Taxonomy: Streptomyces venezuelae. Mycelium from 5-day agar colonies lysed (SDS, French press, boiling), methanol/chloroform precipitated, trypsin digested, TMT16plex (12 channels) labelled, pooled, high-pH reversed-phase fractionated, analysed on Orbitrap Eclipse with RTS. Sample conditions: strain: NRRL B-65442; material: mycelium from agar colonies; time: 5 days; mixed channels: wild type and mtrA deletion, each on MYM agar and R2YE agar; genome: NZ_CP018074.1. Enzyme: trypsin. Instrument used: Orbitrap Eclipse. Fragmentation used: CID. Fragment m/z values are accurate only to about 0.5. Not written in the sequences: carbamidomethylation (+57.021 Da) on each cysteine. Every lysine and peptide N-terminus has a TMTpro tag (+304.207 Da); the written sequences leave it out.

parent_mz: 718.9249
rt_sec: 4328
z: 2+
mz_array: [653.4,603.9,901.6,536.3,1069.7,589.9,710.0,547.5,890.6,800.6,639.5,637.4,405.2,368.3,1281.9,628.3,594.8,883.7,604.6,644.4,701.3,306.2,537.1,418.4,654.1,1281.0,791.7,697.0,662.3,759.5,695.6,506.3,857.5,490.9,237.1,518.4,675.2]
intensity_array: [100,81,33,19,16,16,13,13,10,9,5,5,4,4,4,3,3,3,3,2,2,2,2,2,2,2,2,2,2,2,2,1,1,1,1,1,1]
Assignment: LEPGVTPAHVL [secure]
PTMs: only the fixed ones | Elemental formula: C60[13C]7H110N14[15N]2O18 | Theoretical neutral mass: 1435.8360 Da | Mass error: -0.5 ppm | Share of listed intensity explained: 83% | Source protein: Alpha-1,4-glucan:maltose-1-phosphate maltosyltransferase (glgE, A0A5P2AQ69) | Protein positions: 671-681 | Precursor neutral mass: 1435.835 Da | Specificity: one end was not made by the enzyme | Residues whose order the peaks leave open: G4-V5, P7-A8
Fragment matches:
- y3, 368.3
- y5, 536.3
- y6, 637.4
- y9, 890.6
- b1, 418.4
- b2, 547.5
- b3, 644.4
- b5, 800.6
- b6, 901.6
- b8, 1069.7
- b9^2, 603.9
- b10^2, 653.4
- b6-H2O, 883.7
- parent-H2O^2, 710.0